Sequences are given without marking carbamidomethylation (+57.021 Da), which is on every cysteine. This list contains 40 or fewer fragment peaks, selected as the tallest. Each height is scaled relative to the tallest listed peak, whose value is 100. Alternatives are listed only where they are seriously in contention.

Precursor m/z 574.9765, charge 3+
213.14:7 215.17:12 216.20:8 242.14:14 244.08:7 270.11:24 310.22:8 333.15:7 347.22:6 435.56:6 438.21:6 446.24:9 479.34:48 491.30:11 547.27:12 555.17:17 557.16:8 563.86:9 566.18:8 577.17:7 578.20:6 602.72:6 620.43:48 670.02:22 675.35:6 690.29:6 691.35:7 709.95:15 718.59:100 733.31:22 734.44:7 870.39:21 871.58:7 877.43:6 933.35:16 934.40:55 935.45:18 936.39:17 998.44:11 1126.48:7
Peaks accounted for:
| m/z | ion |
|---|---|
| 333.15 | y3 |
| 446.24 | y4 |
| 547.27 | y5 |
| 733.31 | y7 |
| 870.39 | y8 |
| 435.56 | y8²⁺ |
| 998.44 | y9 |
| 1126.48 | y10 |
| 563.86 | y10²⁺ |
| 620.43 | y11²⁺ |
| 670.02 | y12²⁺ |
| 718.59 | y13²⁺ |
| 479.34 | y13³⁺ |
| 270.11 | b3-H2O |
| 555.17 | y10-NH3²⁺ or y10-H2O²⁺ |
| 734.44 | y7+i |
| 871.58 | y8+i |
What it could be:
- STVPVLQQHGETITGR: 99%
Modified residues: none
Monoisotopic mass: 1721.9060 Da
Explained intensity: 59%
Bonds covered: 10 of 15
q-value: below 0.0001
From protein: Flavohemoprotein (hmp, P49852)
Protein's organism: Bacillus subtilis
Neutral mass: 1721.908 Da
Order not shown by the fragments: S1-V3, G10-E11, T14-R16

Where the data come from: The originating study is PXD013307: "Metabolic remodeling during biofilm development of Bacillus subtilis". Species sampled: Bacillus subtilis subsp. subtilis NCIB 3610 = ATCC 6051 = DSM 10. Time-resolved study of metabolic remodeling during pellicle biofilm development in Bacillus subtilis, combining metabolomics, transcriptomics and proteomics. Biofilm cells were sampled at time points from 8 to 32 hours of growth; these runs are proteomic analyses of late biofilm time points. Conditions of this sample: strain: NCIB 3610; material: pellicle biofilm cells; time: 28 h. Proteins were proteolysed with trypsin. The method of fragmentation was HCD. Fragment masses are of low resolution, good to about 0.5 m/z.